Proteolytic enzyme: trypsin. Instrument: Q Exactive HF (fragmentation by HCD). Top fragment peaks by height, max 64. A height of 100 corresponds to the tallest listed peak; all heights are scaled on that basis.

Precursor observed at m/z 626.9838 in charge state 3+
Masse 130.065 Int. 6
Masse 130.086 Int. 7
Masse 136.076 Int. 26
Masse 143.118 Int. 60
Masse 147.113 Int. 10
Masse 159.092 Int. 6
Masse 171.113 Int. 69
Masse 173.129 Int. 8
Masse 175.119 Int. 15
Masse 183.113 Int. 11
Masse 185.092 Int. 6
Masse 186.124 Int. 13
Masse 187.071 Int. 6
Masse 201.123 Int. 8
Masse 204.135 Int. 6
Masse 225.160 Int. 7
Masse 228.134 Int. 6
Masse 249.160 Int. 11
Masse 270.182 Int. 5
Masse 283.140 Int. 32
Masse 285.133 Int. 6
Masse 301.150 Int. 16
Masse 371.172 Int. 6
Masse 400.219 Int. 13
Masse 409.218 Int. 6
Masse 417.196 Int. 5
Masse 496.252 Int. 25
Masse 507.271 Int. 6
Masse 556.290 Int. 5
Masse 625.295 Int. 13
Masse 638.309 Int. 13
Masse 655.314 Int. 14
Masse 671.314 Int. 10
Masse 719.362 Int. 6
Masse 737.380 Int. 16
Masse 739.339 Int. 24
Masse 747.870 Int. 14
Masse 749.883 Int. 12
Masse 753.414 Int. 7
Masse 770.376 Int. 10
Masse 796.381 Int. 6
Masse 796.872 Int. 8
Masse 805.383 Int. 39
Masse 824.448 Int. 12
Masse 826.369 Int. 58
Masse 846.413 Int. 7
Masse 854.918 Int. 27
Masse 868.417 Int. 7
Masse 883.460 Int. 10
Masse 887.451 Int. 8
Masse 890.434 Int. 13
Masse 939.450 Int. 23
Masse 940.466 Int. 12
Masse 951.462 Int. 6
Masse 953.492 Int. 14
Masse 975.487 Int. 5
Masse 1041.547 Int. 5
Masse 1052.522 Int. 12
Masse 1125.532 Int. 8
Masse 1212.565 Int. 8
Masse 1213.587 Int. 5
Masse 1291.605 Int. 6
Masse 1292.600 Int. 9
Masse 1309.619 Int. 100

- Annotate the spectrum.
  [(175.12, "y1 +R"), (409.22, "y3 +SF"), (496.25, "y4 +S"), (625.30, "y5 +E"), (739.34, "y6 +N"), (826.37, "y7 +S"), (939.45, "y8 +L"), (1125.53, "y9 +W"), (1212.57, "y10 +S"), (1309.62, "y11 +P"), (655.31, "y11^2"), (719.36, "y12^2 +K"), (747.87, "y13^2 +G"), (805.38, "y14^2 +N[Deamidated]"), (854.92, "y15^2 +V"), (890.43, "y16^2 +A"), (171.11, "b2 +VA"), (270.18, "b3 +V"), (1291.61, "y11-H2O"), (1292.60, "y11-NH3"), (796.38, "y14-H2O^2"), (796.87, "y14-NH3^2"), (846.41, "y15-NH3^2"), (737.38, "b8-NH3"), (770.38, "b15-H2O^2"), (143.12, "a2"), (173.13, "int LS-CO"), (183.11, "int LS-H2O"), (185.09, "int PS"), (186.12, "int GK"), (201.12, "int LS"), (301.15, "int N[Deamidated]GK"), (371.17, "int PSW"), (400.22, "int VN[Deamidated]GK"), (159.09, "immonium W")]

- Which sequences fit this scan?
  VAVN[Deamidated]GKPSWLSNESSFR
Conf.: 99%